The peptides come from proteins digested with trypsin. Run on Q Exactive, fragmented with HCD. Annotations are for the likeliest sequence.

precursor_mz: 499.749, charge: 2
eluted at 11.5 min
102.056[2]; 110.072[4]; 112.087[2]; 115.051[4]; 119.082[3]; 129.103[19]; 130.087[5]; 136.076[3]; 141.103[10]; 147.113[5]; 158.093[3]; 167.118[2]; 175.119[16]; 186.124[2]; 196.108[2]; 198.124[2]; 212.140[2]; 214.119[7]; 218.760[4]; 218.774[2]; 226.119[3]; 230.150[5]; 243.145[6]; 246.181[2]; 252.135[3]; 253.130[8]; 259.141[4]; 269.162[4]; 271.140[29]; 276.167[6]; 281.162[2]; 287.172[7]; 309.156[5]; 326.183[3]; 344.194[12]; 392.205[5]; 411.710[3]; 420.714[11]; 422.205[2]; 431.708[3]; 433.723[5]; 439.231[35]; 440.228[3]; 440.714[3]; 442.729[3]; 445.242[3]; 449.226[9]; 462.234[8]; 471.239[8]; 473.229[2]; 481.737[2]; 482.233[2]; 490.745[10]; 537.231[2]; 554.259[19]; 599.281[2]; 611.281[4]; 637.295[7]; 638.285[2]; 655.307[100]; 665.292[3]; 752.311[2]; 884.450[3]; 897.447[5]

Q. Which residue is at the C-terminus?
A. Arginine, R.

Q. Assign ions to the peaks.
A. 175.119 [y1 +R], 276.167 [y2 +T], 439.231 [y3 +Y], 554.259 [y4 +D], 655.307 [y5 +T], 897.447 [y6 +K[GG]], 449.226 [y6++], 344.194 [b2 +TK[GG]], 445.242 [b3 +T], 158.093 [y1-NH3], 259.141 [y2-NH3], 422.205 [y3-NH3], 537.231 [y4-NH3], 637.295 [y5-H2O], 638.285 [y5-NH3], 440.714 [y6-NH3++], 326.183 [b2-H2O], 490.745 [prec-H2O++], 112.087 [Imm-R-NH3], 136.076 [Imm-Y]

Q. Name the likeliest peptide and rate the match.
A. TK[GG]TDYTR (0.99)